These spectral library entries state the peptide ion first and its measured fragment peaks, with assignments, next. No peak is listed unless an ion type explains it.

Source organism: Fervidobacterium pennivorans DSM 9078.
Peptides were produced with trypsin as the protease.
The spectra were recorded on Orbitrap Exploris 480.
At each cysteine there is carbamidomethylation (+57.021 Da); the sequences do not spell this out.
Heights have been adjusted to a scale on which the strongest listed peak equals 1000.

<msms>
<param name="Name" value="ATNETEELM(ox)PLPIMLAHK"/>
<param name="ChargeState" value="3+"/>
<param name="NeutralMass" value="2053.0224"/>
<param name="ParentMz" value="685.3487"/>
<mzs>129.102 130.086 145.097 147.113 173.092 183.149 211.144 216.098 244.093 284.170 355.207 405.238 526.308 599.335 775.303 809.469 870.381 871.371 888.393 1018.401 1019.610 1035.428</mzs>
<intensities>519 80 146 213 147 518 155 75 102 148 87 97 89 105 108 1000 83 84 138 74 556 81</intensities>
<annotation>"y1-H2O" "y1-NH3" "a2" "y1" "b2" "int PL-CO" "int PL" "int TN" "int NE" "y2" "y3" "y7²⁺" "int PIMLA" "y5" "b7" "y7" "b8-H2O" "b8-NH3" "b8" "b9-NH3" "y9" "b9"</annotation>
</msms>
How sure: 99%

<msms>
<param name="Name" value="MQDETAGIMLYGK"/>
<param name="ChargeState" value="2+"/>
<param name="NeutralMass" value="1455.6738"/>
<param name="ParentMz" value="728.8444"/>
<mzs>129.102 136.076 204.134 243.080 260.106 367.197 611.321 781.428 852.462 953.512 1197.583</mzs>
<intensities>1000 715 246 172 308 328 201 222 200 172 308</intensities>
<annotation>"y1-H2O" "imm(Y)" "y2" "b2-NH3" "b2" "y3" "y5" "y7" "y8" "y9" "y11"</annotation>
</msms>
How sure: 99%